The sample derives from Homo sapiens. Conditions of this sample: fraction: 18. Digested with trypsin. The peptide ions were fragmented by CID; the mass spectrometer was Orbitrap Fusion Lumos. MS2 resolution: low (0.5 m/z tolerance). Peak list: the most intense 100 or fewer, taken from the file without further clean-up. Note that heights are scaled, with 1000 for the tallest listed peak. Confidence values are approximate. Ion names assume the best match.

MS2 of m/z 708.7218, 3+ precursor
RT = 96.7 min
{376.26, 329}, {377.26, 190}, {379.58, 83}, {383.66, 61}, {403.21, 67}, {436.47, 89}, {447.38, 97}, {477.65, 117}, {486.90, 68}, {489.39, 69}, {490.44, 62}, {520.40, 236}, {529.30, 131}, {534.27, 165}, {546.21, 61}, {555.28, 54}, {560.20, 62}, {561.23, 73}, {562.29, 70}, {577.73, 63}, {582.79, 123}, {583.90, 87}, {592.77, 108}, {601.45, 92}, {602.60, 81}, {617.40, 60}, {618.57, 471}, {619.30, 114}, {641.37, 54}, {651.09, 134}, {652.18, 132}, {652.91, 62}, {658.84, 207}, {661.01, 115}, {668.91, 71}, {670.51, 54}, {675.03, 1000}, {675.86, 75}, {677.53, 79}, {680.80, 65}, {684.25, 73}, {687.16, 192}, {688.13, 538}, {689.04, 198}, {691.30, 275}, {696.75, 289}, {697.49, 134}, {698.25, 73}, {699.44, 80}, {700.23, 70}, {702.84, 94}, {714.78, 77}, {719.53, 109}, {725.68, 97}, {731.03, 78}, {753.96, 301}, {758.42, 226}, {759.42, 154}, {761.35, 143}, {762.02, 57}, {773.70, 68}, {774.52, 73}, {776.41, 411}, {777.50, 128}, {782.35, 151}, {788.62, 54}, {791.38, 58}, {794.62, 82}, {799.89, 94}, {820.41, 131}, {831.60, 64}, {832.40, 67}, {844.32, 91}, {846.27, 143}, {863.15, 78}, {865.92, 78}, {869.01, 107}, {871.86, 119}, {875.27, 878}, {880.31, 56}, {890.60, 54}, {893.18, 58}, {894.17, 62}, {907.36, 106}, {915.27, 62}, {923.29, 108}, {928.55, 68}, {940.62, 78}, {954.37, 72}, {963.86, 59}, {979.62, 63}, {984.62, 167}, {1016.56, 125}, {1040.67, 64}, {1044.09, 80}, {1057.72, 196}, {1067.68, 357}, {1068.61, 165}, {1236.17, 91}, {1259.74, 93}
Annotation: y1 +K(+229.16) = 376.26 | y2 +A = 447.38 | y5 +TGN = 719.53 | y6 +G = 776.41 | y9 +PAI = 1057.72 | y9 2+ = 529.30 | b5 = 794.62 | b7 +C(+57.02)L = 1067.68 | b8 2+ +P = 582.79 | b10 2+ +AI = 675.03 | b12 2+ +GT = 753.96 | b13 2+ +G = 782.35 | b15 2+ +NA = 875.27 | y4-NH3 = 601.45 | b2-H2O = 489.39 | y4 or b9 2+ = 618.57 | b7 iso1 = 1068.61
Proposed peptide: (+229.16)-NYSSIC(+57.02)LPAIGTGNAK(+229.16)
Estimated confidence: high, 99%
From protein: Protein mono-ADP-ribosyltransferase PARP14 (PARP14, Q460N5)
Protein positions: 1322-1337
Order taken from the database: N1-I5, C6-L7, A9-I10